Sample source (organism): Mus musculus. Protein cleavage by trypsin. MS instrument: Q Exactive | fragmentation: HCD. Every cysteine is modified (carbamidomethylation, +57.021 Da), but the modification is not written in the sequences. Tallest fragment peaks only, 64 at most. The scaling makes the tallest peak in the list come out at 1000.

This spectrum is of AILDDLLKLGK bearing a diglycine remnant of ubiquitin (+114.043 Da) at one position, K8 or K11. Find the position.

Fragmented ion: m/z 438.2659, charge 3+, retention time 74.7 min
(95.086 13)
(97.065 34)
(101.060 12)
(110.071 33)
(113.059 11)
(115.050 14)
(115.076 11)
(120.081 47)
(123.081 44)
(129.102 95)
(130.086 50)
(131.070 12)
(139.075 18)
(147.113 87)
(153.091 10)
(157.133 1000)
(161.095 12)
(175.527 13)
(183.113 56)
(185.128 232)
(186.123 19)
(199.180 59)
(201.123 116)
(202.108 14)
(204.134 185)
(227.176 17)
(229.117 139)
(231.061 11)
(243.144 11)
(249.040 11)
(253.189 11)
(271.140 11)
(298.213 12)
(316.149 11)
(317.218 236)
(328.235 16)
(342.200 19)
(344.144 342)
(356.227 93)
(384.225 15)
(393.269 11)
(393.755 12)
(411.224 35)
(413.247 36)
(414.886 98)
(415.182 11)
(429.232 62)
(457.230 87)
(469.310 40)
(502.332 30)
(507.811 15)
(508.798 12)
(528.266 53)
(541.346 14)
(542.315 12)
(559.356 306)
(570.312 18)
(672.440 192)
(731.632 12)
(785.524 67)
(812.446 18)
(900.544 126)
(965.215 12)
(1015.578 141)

y(1) at 147.113, y(2) at 204.134 and y(3) at 317.218 can be matched with the modification on K8, but not with it on K11. Assigned site K8: AILDDLLK(+114.04)LGK.

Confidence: near certain, 99%
Fragment ions:
147.11: y(1)
204.13: y(2)
317.22: y(3)
559.36: y(4)
672.44: y(5)
785.52: y(6)
393.27: y(6)²⁺
900.54: y(7)
1015.58: y(8)
185.13: b(2)
298.21: b(3)
528.27: b(5)
129.10: y(1)-H2O
130.09: y(1)-NH3
186.12: y(2)-H2O
541.35: y(4)-H2O
157.13: a(2)
199.18: IL-CO internal
201.12: LD-CO internal
227.18: IL internal
229.12: LD internal
231.06: DD internal
328.24: LK(+114.04)-CO internal
342.20: ILD internal
344.14: LDD internal
356.23: LK(+114.04) internal
413.25: K(+114.04)LG internal
457.23: ILDD internal
469.31: LLK(+114.04) internal